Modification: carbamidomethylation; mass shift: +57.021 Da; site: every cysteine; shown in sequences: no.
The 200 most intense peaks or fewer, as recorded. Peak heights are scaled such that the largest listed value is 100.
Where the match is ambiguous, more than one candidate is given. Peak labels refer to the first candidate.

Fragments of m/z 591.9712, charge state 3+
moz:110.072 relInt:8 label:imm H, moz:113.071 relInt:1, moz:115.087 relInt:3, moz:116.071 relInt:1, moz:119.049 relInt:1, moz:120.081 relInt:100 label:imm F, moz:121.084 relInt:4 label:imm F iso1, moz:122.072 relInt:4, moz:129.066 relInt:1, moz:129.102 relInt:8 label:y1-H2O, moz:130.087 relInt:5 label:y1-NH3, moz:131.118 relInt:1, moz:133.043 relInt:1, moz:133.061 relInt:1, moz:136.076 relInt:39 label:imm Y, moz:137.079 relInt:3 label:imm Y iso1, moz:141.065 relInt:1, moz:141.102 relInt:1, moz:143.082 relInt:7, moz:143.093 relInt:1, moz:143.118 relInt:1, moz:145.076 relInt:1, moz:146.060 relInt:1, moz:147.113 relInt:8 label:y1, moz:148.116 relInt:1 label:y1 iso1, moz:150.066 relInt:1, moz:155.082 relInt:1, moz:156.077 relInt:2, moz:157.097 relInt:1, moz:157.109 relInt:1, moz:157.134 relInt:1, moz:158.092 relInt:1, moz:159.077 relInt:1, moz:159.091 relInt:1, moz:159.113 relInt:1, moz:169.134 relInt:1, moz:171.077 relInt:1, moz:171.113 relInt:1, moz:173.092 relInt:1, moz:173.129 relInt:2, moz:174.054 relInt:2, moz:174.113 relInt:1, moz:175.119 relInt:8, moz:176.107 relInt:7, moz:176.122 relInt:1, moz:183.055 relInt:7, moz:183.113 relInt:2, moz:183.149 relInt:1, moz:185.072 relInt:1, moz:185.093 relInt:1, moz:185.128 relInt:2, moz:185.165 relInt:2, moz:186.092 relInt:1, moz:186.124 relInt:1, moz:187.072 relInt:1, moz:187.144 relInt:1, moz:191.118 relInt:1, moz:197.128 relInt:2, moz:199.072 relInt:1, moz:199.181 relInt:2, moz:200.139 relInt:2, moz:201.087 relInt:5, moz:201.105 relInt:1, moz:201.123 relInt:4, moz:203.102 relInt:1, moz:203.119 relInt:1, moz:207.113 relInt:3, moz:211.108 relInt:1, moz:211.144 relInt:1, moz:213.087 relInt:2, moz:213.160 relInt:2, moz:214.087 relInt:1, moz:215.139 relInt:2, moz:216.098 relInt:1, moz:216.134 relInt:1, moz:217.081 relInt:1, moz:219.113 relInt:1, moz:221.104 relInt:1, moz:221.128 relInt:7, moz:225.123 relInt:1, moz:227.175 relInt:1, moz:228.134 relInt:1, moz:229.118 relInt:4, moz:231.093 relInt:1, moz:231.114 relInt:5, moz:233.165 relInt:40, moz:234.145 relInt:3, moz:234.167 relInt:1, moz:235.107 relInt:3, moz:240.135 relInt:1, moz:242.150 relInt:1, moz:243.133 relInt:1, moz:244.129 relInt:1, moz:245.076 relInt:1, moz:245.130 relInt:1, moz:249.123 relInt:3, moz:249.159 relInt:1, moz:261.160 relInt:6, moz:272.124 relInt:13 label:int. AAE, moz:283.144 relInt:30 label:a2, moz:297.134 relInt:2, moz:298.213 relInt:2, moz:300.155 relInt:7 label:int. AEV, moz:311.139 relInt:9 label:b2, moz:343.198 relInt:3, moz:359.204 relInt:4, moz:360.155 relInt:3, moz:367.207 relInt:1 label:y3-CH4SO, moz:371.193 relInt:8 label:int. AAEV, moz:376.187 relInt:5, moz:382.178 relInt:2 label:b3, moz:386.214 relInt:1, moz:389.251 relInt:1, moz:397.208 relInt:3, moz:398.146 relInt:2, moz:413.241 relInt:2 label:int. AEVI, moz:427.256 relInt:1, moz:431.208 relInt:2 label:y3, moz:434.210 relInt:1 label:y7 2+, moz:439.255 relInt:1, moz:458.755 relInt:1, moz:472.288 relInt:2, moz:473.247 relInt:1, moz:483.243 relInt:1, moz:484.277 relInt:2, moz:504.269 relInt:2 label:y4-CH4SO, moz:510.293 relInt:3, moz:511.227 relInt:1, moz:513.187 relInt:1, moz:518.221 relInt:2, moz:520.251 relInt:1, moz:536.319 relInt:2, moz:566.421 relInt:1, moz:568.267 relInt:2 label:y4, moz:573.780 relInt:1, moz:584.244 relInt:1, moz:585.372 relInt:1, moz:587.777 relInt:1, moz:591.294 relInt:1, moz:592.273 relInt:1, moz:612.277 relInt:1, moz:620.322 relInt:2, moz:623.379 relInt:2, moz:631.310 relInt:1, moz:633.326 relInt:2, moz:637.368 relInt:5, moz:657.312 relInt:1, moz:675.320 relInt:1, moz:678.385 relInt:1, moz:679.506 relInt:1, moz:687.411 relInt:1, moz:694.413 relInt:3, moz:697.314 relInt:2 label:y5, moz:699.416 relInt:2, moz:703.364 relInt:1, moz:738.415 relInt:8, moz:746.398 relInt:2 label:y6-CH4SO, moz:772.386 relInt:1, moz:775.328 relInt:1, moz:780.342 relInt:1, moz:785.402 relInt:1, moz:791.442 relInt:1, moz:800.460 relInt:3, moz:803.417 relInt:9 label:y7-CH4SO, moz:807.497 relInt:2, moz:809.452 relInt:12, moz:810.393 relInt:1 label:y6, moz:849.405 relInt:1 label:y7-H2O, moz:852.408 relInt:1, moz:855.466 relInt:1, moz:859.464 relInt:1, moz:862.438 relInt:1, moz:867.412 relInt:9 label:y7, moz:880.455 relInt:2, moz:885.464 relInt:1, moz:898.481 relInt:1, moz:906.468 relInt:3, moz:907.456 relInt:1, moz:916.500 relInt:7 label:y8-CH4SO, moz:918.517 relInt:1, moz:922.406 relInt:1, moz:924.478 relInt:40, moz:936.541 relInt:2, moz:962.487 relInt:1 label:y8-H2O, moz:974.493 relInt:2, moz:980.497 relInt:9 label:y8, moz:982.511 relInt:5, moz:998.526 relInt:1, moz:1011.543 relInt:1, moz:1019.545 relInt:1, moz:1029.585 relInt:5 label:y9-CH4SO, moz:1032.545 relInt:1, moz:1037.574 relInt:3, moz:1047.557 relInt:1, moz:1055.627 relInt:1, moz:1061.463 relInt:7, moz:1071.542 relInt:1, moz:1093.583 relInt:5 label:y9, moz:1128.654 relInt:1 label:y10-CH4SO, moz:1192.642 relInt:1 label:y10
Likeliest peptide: FYAAEVILGLEHM(+15.99)HK
Match confidence: firm, 99%
Modifications: oxidation on M13 | Precursor error: -0.1 ppm | Bonds covered: 11 of 14 | Neutral mass: 1772.892 Da | Residues the ladder does not order: F1-Y2, A4-E5, M13-H14

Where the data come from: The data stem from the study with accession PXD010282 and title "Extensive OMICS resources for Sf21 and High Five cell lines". The study's record names Spodoptera frugiperda and Trichoplusia ni. Sample conditions: strain: Sf21; material: cells; extract: tryptic peptides, high pH reversed-phase prefractionated; method: MaxQuant Andromeda peak list, HCD FTMS. The digesting enzyme was trypsin. Fragment peaks have been charge-reduced to 1+ wherever their charge could be determined.